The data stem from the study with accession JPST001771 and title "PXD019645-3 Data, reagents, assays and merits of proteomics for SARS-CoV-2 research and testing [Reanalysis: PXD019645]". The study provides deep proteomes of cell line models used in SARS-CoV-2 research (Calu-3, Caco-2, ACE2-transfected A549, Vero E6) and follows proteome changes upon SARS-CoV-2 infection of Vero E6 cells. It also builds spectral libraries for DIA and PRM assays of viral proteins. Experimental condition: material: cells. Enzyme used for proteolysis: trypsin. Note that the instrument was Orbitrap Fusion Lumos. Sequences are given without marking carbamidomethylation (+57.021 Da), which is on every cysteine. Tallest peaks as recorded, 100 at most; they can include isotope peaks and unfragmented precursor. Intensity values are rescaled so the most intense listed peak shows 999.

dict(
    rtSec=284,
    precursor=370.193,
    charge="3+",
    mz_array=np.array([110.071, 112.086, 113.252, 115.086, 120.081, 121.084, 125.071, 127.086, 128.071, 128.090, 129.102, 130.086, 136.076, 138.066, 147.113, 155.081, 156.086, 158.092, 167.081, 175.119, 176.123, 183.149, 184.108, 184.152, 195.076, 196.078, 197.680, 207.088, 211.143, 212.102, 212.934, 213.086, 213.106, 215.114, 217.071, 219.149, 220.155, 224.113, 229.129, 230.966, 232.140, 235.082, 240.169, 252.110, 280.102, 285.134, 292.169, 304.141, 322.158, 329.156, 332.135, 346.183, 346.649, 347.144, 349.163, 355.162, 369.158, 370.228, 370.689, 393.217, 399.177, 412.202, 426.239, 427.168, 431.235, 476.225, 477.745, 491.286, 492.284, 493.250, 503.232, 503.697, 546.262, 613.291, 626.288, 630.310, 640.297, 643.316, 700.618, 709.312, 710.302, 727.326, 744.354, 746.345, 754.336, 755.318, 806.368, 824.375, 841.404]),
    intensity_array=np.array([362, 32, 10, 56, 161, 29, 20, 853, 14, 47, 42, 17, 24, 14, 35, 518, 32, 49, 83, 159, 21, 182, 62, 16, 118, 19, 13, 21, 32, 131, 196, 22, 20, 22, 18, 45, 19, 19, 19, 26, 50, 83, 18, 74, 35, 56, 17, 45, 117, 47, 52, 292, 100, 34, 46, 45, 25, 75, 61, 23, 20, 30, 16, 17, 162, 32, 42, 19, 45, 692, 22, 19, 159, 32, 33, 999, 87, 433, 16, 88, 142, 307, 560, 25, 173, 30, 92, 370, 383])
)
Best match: GPLPNHFNGR (confidence 99%)
Modified residues: none | Stretches of unproven order: G1-P2
Fragment annotation:
110.07  imm(H)
112.09  imm(R-17)
120.08  imm(F)
121.08  imm(F) isotope
127.09  a2
128.09  a2 isotope
155.08  b2
156.09  b2 isotope
158.09  y1-17
175.12  y1
176.12  y1 isotope
183.15  internal PL-28
184.11  internal PN-28
184.15  internal PL-28 isotope
211.14  internal PL
212.10  internal PN
213.11  internal PN isotope
215.11  y2-17
224.11  internal NH-28
232.14  y2
240.17  a3
252.11  internal NH
285.13  internal HF
329.16  y3-17
346.18  y3
349.16  internal PNH
399.18  internal NHF
476.23  y4-17
477.75  y8(2+)
493.25  y4
630.31  y5
727.33  y6-17
744.35  y6
824.38  y7-17
841.40  y7